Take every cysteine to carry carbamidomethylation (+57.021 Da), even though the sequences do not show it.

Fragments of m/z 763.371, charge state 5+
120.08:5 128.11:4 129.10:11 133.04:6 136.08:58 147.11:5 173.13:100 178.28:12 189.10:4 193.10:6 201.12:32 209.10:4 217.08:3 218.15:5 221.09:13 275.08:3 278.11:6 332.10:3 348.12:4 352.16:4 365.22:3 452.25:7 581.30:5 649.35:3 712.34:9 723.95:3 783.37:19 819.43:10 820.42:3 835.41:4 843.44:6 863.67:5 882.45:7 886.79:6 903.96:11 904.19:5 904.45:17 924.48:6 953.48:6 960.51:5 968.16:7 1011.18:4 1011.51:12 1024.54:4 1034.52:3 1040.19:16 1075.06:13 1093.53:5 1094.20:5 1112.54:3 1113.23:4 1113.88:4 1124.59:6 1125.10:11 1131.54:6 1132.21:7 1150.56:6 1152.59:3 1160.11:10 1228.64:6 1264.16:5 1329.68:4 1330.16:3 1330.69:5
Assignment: TVYGGGCSEMLMAHAVTQLANRTPGKEAVAMESFAK (confidence 0.99)
Mods: only the fixed ones | Explained intensity: 83% | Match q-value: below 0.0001 | Protein match: T-complex protein 1 subunit beta (Cct2, P80314) | Location: 406-441
Annotation: 173.13 (a2), 136.08 (Imm-Y), 201.12 (b2), 783.37 (y7), 1040.19 (y29 3+), 1075.06 (y20 2+), 221.09 (int(YG)), 1011.51 (y28 3+ isotope), 129.10 (y1-H2O), 1125.10 (y21 2+ isotope), 903.96 (y17 2+), 819.43 (y23 3+), 1160.11 (y22 2+), 712.34 (y6), 968.16 (y27 3+), 882.45 (y8), 452.25 (y4), 924.48 (y26 3+), 1150.56 (y33 3+), 1131.54 (y32 3+), 278.11 (int(YGG)), 133.04 (Imm-C(cam)), 193.10 (int(YG-CO)), 1124.59 (y21 2+), 953.48 (y9), 886.79 (y25 3+), 1228.64 (y23 2+), 147.11 (y1), 1264.16 (y24 2+), 1093.53 (y30 3+), 218.15 (y2), 120.08 (Imm-F), 960.51 (y18 2+), 581.30 (y5), 1011.18 (y28 3+), 209.10 (int(AH)), 1329.68 (y25 2+), 348.12 (int(SEM)), 1024.54 (y19 2+), 275.08 (int(GGC)), 332.10 (int(GGGC)), 1034.52 (b30 3+), 1112.54 (y31 3+), 365.22 (y3), 217.08 (int(SE))

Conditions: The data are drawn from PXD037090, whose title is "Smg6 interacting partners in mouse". The sample is from Mus musculus. Recorded for this sample: material: chromatoid body from testis; genotype: Smg6 germ-cell conditional knockout (Ngn3-Cre); extract: DDX4 immunoprecipitation (chromatoid body isolation). Proteolytic enzyme: trypsin. Instrument: LTQ Orbitrap Elite; fragmentation: HCD.